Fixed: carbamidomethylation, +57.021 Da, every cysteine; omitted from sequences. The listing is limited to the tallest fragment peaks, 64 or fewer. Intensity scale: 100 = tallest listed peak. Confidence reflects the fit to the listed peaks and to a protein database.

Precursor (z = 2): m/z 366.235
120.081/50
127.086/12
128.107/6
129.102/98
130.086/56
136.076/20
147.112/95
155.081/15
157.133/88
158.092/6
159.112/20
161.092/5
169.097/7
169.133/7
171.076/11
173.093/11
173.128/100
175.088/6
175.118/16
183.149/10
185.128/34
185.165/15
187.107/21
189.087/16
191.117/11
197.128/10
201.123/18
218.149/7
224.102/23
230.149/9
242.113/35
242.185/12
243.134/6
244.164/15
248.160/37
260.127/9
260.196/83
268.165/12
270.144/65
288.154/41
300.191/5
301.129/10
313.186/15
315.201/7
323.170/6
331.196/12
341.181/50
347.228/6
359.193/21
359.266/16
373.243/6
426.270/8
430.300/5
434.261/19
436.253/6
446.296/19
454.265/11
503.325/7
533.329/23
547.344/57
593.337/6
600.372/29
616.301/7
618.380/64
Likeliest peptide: LATSVIK, uncertain, 50%; alternatively LATSVLK, uncertain, 50%
Leucine and isoleucine cannot be told apart here.
Peak labels for the leading candidate:
| m/z | ion |
|---|---|
| 147.112 | y_1 |
| 260.196 | y_2 |
| 359.266 | y_3 |
| 446.296 | y_4 |
| 547.344 | y_5 |
| 618.380 | y_6 |
| 185.128 | b_2 |
| 129.102 | y_1-H2O |
| 130.086 | y_1-NH3 |
| 242.185 | y_2-H2O |
| 600.372 | y_6-H2O |
| 268.165 | b_3-H2O |
| 454.265 | b_5-H2O |
| 157.133 | a_2 |
| 270.144 | int(TSV-H2O) |
| 288.154 | int(TSV) |
| 300.191 | int(SVI) |
| 359.193 | int(ATSV) |

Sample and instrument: The sample comes from Mus musculus. Sample conditions: material: male germ cells; fraction: fraction 4. Enzyme used for proteolysis: trypsin. Instrument: Q Exactive HF, HCD.